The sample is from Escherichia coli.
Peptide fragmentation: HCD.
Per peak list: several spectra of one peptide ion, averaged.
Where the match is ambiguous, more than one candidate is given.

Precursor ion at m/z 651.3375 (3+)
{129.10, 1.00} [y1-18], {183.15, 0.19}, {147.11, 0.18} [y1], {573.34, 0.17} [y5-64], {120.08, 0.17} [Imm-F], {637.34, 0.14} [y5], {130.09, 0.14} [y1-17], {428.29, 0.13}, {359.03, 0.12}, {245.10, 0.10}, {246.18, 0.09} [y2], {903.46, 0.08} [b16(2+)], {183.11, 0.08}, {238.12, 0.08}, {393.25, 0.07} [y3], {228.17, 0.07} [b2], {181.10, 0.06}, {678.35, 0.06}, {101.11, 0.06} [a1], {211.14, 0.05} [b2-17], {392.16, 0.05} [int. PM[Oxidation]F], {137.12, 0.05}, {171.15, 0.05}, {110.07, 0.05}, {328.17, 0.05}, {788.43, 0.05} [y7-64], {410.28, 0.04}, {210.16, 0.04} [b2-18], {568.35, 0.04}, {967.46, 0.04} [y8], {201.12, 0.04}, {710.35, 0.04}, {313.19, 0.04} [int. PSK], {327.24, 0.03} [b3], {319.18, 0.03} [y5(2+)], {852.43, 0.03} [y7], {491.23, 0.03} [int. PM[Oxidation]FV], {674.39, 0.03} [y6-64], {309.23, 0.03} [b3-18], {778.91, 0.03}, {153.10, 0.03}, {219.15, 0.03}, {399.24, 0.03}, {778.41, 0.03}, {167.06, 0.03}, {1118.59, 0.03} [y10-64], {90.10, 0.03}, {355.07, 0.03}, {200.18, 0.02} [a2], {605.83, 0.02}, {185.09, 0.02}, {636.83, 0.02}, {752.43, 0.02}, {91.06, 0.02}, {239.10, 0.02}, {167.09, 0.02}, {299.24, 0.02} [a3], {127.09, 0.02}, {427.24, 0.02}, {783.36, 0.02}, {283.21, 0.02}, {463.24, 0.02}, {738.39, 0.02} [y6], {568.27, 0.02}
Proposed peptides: {"KVVMT[Carbamidomethyl]GPSKDNTPM[Oxidation]FVK": "confident, 99%"}
Chemical formula: C85H142N22O26S2
Bonds covered: 9 of 16
Protein's organism: Escherichia coli
Stretches of unproven order: K1-V2, M4-K9, P13-M14